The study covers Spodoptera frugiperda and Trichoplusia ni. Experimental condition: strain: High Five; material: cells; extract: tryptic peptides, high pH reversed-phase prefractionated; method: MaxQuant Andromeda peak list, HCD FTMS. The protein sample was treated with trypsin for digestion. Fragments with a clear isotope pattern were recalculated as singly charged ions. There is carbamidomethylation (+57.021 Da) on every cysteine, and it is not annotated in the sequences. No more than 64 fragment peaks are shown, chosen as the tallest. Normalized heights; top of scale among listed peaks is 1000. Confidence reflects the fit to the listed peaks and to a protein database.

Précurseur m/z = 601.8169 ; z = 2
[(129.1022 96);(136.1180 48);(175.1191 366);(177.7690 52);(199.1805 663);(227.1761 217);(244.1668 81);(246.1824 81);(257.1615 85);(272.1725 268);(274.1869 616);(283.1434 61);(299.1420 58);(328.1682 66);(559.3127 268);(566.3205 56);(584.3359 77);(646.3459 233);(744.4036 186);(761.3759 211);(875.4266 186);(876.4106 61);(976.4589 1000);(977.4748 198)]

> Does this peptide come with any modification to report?
No, none to report.

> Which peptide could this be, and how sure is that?
LITNDSPTDVK, probability 99%

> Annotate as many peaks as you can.
129.1022,y1-H2O
199.1805,a2
227.1761,b2
246.1824,y2
559.3127,y5
646.3459,y6
761.3759,y7
875.4266,y8
976.4589,y9

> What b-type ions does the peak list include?
b2.